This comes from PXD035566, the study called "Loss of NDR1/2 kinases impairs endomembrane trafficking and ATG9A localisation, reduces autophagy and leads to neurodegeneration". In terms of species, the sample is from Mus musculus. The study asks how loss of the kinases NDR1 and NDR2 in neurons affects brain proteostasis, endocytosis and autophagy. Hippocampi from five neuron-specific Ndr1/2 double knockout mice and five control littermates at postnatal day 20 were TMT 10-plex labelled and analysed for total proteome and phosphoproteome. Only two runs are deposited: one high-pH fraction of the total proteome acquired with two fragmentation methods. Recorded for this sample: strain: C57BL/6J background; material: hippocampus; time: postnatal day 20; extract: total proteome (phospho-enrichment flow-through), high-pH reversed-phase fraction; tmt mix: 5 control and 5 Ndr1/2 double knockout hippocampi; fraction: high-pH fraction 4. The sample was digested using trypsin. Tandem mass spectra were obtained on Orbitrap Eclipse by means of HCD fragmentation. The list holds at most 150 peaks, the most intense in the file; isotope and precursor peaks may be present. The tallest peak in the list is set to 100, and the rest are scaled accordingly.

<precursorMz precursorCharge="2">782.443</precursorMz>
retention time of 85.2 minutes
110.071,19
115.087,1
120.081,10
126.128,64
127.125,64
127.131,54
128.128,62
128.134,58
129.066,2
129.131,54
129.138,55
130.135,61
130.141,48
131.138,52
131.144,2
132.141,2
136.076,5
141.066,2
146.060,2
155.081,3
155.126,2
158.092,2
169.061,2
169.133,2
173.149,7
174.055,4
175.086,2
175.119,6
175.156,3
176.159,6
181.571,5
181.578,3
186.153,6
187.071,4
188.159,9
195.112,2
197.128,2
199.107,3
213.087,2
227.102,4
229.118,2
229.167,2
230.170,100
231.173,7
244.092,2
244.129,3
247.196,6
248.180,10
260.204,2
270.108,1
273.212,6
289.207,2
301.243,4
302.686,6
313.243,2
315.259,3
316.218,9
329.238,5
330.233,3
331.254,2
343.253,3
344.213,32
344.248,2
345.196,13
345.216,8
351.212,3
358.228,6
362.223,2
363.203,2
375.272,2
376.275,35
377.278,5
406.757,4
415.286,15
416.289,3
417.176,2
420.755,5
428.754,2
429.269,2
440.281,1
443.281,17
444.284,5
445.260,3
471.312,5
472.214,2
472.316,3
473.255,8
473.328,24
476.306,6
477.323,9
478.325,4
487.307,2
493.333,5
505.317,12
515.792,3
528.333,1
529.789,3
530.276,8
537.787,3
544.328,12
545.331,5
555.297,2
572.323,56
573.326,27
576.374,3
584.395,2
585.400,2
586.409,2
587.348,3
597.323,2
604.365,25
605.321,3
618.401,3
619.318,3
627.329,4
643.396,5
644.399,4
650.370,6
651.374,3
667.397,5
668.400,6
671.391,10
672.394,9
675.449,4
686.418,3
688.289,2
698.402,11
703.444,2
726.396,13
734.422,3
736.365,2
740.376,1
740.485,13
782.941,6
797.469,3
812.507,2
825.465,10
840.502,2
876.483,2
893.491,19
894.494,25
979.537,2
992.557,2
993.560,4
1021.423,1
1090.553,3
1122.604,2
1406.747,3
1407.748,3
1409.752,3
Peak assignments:
126.13,reporter
127.13,reporter
127.13,reporter
128.13,reporter
128.13,reporter
129.13,reporter
129.14,reporter
130.14,reporter
130.14,reporter
131.14,reporter
131.14,reporter
132.14,reporter isotope
230.17,whole tag
231.17,whole tag isotope
316.22,a1
344.21,b1
345.22,b1 isotope
376.28,y1
377.28,y1 isotope
415.29,a2
416.29,a2 isotope
417.18,int PEW(kyn)
443.28,b2
444.28,b2 isotope
477.32,y2
478.33,y2 isotope
544.33,a3
545.33,a3 isotope
555.30,b3-NH3
572.32,b3
573.33,b3 isotope
643.40,a4
644.40,a4 isotope
650.37,y3-NH3
651.37,y3-NH3 isotope
667.40,y3
671.39,b4
672.39,b4 isotope
893.49,y5
992.56,y6
Possible identities: {"(tmt)-NVEVPEW(kyn)TK(tmt)": "90%"}
Mods: a TMT 6/10/11-plex tag on the N-terminus, oxidation to kynurenine on W7 and a TMT 6/10/11-plex tag on K9 | Elemental formula: C65[13C]8H116N14[15N]2O21 | Explained intensity: 67% | Backbone bonds with an ion: 7 of 8 | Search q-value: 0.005 | Source protein: AP-3 complex subunit beta-2 (Ap3b2, Q9JME5) | Position in protein: 655-663 | Species: Mus musculus | Observed mass: 1562.871 Da | Residues whose order the peaks leave open: P5-E6